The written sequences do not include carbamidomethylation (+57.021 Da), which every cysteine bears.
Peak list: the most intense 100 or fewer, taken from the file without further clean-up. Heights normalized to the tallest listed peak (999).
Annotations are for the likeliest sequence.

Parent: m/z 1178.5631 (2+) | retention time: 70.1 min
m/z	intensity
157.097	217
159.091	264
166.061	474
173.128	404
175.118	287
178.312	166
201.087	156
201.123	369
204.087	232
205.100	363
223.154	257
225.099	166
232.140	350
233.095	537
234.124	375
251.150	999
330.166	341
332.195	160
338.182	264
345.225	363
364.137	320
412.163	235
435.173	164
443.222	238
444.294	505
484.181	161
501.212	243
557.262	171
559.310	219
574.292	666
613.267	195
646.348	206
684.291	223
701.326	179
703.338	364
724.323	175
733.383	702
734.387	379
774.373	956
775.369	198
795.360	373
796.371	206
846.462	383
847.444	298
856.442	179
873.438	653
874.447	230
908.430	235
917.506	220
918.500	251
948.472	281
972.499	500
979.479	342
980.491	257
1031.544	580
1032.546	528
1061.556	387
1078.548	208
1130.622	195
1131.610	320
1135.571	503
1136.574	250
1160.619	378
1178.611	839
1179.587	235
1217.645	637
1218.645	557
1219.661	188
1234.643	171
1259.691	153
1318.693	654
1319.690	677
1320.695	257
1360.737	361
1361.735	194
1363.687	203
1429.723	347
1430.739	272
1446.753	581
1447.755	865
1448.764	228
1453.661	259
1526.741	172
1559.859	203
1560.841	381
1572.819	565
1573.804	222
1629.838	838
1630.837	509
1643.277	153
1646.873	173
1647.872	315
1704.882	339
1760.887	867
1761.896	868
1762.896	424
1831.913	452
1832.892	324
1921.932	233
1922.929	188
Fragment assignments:
332.195  y3 +QGK
574.292  y5 +NQ
703.338  y6 +E
774.373  y7 +A
873.438  y8 +V
972.499  y9 +V
1135.571  y10 +Y
1234.643  y11 +V
1363.687  y12 +E
1526.741  y13 +Y
201.123  b2 +SL
330.166  b3 +E
701.326  b6 +WNA
443.222  y4-NH3
557.262  y5-NH3
613.267  b5-NH3
684.291  b6-NH3
173.128  a2
501.212  int(EWNA)
159.091  imm(W)
874.447  y8 M+1
1136.574  y10 M+1
ID: SLEWNAEYEVYVVAENQQGK
Confidence: 99%
Modified residues: none
Error: +4.1 ppm
Backbone bonds with an ion: 13 of 19
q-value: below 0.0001
Protein: Neural cell adhesion molecule 1 (NCAM1, A0A6J2BRR0)
Position in protein: 708-727
Neutral mass: 2355.112 Da
Residues whose order the peaks leave open: S1-L2, W4-A6, N16-Q17, Q18-K20
Probable second peptide in the scan: TMMACGGSIQTSVNALSSDVLGR (2+), giving y1 175.118, y2 232.140, b2 233.095, y3 345.225, b3 364.137, b4 435.173, y4 444.294, y6 646.348, y7 733.383, y8 846.462, y9 917.506, y10 1031.544, y11 1130.622, y12 1217.645, y13 1318.693, y14 1446.753, y16 1646.873

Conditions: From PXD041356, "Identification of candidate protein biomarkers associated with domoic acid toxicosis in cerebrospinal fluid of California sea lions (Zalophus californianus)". Sample source (organism): Zalophus californianus. Conditions of this sample: material: cerebrospinal fluid; setting: stranded animals in rehabilitation, collected post-mortem. Enzyme used for proteolysis: trypsin. The experiment used Orbitrap Fusion Lumos as its mass spectrometer.